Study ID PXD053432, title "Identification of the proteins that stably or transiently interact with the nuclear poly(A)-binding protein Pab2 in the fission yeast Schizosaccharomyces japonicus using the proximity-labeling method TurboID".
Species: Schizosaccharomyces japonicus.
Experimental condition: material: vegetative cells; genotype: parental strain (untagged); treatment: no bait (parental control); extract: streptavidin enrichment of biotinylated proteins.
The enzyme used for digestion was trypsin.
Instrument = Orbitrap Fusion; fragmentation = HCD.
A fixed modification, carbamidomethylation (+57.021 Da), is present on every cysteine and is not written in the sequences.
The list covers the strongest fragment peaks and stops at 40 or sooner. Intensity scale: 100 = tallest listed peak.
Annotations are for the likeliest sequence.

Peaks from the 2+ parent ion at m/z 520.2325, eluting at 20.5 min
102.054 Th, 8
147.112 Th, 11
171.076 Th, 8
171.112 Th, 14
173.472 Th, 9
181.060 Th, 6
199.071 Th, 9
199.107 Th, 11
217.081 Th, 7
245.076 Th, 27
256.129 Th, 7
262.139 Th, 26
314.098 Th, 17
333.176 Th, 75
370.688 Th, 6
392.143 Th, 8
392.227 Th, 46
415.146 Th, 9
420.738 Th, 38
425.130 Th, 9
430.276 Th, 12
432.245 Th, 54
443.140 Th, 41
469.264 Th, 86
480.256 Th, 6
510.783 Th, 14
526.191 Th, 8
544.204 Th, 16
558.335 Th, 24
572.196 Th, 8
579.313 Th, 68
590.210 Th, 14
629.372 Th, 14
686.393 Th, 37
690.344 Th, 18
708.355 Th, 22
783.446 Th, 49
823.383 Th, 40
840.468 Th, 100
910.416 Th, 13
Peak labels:
  147.112 y1 +K
  262.139 y2 +D
  333.176 y3 +A
  432.245 y4 +V
  579.313 y5 +F
  708.355 y6 +E
  823.383 y7 +D
  910.416 y8 +S
  217.081 b2 +ES
  690.344 y6-H2O
  199.071 b2-H2O
  314.098 b3-H2O
  443.140 b4-H2O
  590.210 b5-H2O
  102.054 a1
  171.112 internal VA
  245.076 internal DE
  392.143 internal DEF
Leading candidate: ESDEFVADK (confidence 0.99)
Modifications: none
Precursor error: -0.1 ppm
Organism: Schizosaccharomyces japonicus
Precursor neutral mass: 1038.450 Da
Order taken from the database: none
Another precursor seems to contribute: TPGPGAQAALR [z=2] - b2 199.107, b3 256.129, y4 430.276, y5 558.335, y6 629.372, y7 686.393, y8 783.446, y9 840.468